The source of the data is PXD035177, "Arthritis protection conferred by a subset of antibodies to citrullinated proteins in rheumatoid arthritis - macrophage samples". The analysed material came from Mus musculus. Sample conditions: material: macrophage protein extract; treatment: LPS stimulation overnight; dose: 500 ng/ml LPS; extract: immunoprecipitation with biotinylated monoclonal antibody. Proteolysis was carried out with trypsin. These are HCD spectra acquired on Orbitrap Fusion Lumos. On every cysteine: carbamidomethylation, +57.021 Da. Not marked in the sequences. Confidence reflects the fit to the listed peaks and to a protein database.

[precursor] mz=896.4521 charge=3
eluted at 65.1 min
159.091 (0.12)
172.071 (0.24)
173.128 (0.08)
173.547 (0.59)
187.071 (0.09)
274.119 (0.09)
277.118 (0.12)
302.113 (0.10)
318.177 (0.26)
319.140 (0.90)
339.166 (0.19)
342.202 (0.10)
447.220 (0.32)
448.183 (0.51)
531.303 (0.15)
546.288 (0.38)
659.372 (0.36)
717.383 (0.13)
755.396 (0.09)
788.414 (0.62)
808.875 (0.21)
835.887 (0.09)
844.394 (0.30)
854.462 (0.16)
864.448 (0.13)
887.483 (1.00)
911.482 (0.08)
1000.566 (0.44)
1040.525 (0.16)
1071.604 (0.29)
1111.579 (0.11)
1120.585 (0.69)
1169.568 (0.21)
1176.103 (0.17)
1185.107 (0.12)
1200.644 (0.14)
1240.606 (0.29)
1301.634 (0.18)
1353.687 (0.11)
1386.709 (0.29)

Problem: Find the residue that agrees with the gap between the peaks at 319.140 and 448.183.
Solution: That is a gap of 129.043, so it matches glutamate (E) (residue mass 129.043).

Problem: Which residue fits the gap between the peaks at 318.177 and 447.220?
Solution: Peak-to-peak difference 129.043; matches glutamate (E), residue mass 129.043.

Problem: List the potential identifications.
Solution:
- NGFEPASLKEEVGEEAIVELVENGK [0.99]

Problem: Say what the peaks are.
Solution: 172.07 b2, 187.07 GE internal, 277.12 FE internal, 302.11 b3-NH3, 318.18 y3, 319.14 b3, 342.20 IVE internal, 447.22 y4, 448.18 b4, 546.29 y5, 659.37 y6, 788.41 y7, 808.88 b15 2+, 835.89 b16-NH3 2+, 844.39 b16 2+, 887.48 y8, 1000.57 y9, 1071.60 y10, 1111.58 y21-H2O 2+, 1120.59 y21 2+, 1176.10 y22-H2O 2+, 1185.11 y22 2+, 1200.64 y11, 1301.63 b12, 1386.71 y13